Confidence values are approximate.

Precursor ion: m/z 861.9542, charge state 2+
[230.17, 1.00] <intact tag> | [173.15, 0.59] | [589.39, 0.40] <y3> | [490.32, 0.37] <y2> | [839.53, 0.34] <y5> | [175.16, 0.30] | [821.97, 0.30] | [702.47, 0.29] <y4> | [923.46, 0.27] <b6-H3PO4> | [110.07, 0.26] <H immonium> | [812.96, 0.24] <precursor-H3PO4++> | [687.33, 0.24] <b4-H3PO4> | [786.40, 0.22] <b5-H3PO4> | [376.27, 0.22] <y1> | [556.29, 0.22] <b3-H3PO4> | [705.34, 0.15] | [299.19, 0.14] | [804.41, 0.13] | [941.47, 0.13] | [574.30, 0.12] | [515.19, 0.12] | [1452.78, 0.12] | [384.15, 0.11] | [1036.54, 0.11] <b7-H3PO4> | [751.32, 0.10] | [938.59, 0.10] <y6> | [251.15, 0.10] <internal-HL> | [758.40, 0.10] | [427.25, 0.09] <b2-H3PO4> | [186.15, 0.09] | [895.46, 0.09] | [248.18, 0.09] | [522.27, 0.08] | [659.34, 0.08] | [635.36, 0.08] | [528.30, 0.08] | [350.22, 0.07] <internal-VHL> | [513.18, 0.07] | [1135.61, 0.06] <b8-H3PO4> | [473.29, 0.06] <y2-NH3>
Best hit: [TMT6plex]-S[Phospho]QEMVHLVNK[TMT6plex] 99%
Formula: C66[13C]8H126N17[15N]2O23PS
Precursor error: -0.2 ppm
Intensity explained: 60%
Bond coverage: 6 of 9

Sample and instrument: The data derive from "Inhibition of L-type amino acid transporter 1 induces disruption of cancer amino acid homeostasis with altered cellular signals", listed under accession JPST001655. This sample is of Homo sapiens origin. Sample details: material: biliary tract cancer cells; strain: KKU-100; time: 15 min; extract: Fe(III)-IMAC phosphopeptide enrichment. The digesting enzyme was trypsin. What were the spectra measured on? Q Exactive.